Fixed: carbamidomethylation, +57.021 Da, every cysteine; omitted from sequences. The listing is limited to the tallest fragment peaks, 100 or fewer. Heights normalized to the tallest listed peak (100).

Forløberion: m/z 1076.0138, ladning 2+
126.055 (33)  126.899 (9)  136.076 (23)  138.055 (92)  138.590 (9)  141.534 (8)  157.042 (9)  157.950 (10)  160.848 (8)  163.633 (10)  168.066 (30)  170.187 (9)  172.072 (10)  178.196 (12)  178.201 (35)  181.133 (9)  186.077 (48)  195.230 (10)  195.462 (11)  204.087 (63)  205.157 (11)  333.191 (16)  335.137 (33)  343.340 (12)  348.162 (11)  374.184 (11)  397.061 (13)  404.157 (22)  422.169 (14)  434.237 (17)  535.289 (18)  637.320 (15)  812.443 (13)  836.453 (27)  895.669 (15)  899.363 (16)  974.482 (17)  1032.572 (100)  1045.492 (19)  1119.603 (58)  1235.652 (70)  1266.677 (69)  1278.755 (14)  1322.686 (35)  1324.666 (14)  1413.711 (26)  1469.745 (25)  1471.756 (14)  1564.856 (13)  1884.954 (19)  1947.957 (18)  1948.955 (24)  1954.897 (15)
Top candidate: NGYSLM[Oxidation]FSPVTSLTTASR plus O-linked sugar of composition HexNAc1 (+203.079 Da), site not determined
Confidence in the match: very likely, 90%
Observed mass: 2150.013 Da
Peak annotations: [(1032.572, "y10"), (138.055, "HexNAc fragment"), (1266.677, "y12"), (204.087, "HexNAc"), (1119.603, "y11"), (186.077, "HexNAc-H2O"), (335.137, "b3"), (168.066, "HexNAc-2H2O"), (836.453, "y8"), (1413.711, "y13"), (1948.955, "Y0 M+1"), (136.076, "immonium Y"), (404.157, "b4-H2O"), (1947.957, "Y0"), (535.289, "y5"), (974.482, "Y0^2"), (434.237, "y4"), (333.191, "y3"), (899.363, "b8-NH3"), (422.169, "b4"), (348.162, "internal-SLM[Oxidation]"), (172.072, "b2")]

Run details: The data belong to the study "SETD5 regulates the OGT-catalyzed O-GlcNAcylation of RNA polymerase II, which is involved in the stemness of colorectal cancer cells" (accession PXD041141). The biological source of the sample is Homo sapiens. Sample conditions: strain: HEK293T; material: cells, anti-FLAG immunoprecipitate (SETD5 gel band); genotype: Flag-SETD5 and OGT overexpression; treatment: Thiamet-G (OGA inhibitor); extract: anti-FLAG immunoprecipitation, in-gel tryptic digest. Digest: trypsin. MS/MS on Orbitrap Fusion Lumos, fragmentation by HCD.